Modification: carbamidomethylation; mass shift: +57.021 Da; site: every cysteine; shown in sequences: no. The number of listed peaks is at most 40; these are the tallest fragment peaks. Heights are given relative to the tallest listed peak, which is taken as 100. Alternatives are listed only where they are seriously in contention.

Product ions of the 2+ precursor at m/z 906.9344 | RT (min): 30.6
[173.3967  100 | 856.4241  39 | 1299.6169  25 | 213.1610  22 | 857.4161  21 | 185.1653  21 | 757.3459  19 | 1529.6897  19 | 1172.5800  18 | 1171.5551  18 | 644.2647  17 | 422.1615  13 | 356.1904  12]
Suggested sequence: VLADDGADTVVLDSSHAQ (confidence 90%)
Modifications: none | Calculated mass: 1811.8537 Da | Precursor mass error: +0.3 ppm | Backbone bonds with an ion: 8 of 17 | Precursor neutral mass: 1811.854 Da | Termini: one end was not made by the enzyme | Order taken from the database: G6-A7, T9-V10, V11-L12, D13-Q18
Peak identities: {"a2": 185.17, "b2": 213.16, "y6": 644.26, "b8": 757.35, "y8": 856.42, "y17²⁺": 857.42, "y11": 1171.56, "y13": 1299.62, "y15": 1529.69}

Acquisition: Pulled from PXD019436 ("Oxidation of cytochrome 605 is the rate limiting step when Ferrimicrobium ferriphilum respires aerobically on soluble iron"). Species of origin: Ferrimicrobium acidiphilum DSM 19497. Sample conditions: run type: fraction series; strain: DSM 19497; material: cells; fraction: basic reverse phase fraction 04. Protease for the digest: trypsin. Fragmentation was carried out by HCD, with Orbitrap Fusion as the instrument.